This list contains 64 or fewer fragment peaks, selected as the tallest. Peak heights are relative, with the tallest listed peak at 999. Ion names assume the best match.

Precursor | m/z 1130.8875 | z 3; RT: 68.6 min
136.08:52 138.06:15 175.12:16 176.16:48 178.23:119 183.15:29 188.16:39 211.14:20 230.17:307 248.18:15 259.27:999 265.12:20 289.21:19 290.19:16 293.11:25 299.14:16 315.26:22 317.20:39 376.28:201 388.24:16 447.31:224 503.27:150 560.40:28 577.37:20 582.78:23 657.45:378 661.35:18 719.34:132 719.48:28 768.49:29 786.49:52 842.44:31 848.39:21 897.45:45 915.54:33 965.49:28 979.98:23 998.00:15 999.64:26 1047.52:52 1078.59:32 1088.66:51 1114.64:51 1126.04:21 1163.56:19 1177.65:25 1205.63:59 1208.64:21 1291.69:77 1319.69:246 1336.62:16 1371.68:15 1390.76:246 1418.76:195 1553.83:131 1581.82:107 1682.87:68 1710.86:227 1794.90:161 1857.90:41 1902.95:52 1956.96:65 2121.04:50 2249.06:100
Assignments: 376.28 = y1; 447.31 = y2; 560.40 = y3; 657.45 = y4; 786.49 = y5; 915.54 = y6; 1078.59 = y7; 317.20 = b1; 388.24 = b2; 503.27 = b3; 719.34 = b5; 848.39 = b6; 1319.69 = b8; 1418.76 = b9; 1581.82 = b10; 1710.86 = b11; 1857.90 = b12; 768.49 = y5-H2O; 1956.96 = b13-CH4SO; 2249.06 = b15-CH4SO; 289.21 = a1; 1291.69 = a8; 1390.76 = a9; 1553.83 = a10; 1682.87 = a11; 183.15 = int(PI-CO); 211.14 = int(PI); 265.12 = int(YE-CO); 293.11 = int(YE); 136.08 = imm(Y); 230.17 = cleaved tag
Leading candidate: [TMT6plex]-SADTDEK[TMT6plex]NVYEM[Oxidation]YYEYEEPIAK[TMT6plex], 0.99
Modifications: a TMT 6/10/11-plex tag on the N-terminus, a TMT 6/10/11-plex tag on K7, oxidation on M12 and a TMT 6/10/11-plex tag on K22
Formula: C143[13C]12H231N28[15N]3O51S
Share of listed intensity explained: 61%
Bonds covered: 17 of 21
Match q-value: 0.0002
Taxon: Bacillus subtilis

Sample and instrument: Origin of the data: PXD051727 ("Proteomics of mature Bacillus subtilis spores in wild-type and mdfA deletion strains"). Material from Bacillus subtilis PY79 was analysed. Recorded for this sample: strain: PY79; material: mature spores; extract: high pH reversed-phase peptide fraction; fraction: 2. Digestion protease: trypsin. Which instrument? Orbitrap Fusion.